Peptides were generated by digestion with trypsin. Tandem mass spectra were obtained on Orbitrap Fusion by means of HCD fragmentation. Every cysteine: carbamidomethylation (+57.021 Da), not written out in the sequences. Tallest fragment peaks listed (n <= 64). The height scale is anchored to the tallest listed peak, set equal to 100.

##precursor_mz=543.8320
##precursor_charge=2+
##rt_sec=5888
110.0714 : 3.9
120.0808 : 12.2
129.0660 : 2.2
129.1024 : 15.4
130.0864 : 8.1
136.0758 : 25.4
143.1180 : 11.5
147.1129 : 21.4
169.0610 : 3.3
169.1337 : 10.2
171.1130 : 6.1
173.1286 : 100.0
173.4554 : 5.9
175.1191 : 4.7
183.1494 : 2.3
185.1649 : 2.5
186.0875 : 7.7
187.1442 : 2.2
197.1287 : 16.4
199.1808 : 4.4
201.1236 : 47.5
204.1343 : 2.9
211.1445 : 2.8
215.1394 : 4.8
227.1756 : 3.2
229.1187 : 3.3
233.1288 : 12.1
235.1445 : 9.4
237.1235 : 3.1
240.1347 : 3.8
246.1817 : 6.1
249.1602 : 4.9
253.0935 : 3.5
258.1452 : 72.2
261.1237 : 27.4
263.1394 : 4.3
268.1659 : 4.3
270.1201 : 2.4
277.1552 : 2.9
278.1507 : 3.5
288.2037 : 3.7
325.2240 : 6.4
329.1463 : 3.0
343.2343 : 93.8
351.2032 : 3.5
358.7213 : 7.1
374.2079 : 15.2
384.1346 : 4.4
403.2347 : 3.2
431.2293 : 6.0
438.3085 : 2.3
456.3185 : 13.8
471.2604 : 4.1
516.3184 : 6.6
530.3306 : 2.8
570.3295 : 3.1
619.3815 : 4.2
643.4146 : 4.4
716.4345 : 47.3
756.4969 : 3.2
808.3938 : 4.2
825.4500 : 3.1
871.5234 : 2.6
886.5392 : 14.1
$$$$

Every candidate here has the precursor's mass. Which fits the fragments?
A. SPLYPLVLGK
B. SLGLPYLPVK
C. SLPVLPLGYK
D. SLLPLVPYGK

B

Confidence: very high, 99%
Interpreted peaks: {"147.1129": "y1", "246.1817": "y2", "343.2343": "y3", "456.3185": "y4", "619.3815": "y5", "716.4345": "y6", "358.7213": "y6 2+", "886.5392": "y8", "201.1236": "b2", "258.1452": "b3", "129.1024": "y1-H2O", "130.0864": "y1-NH3", "325.2240": "y3-H2O", "438.3085": "y4-H2O", "240.1347": "b3-H2O", "173.1286": "a2", "143.1180": "int. LG-CO", "169.1337": "int. PV-CO", "171.1130": "int. LG", "183.1494": "int. LP-CO", "197.1287": "int. PV", "211.1445": "int. LP", "233.1288": "int. PY-CO", "249.1602": "int. YL-CO", "261.1237": "int. PY", "268.1659": "int. GLP", "277.1552": "int. YL", "374.2079": "int. LPY", "431.2293": "int. GLPY", "471.2604": "int. PYLP", "570.3295": "int. PYLPV", "136.0758": "immonium Y"}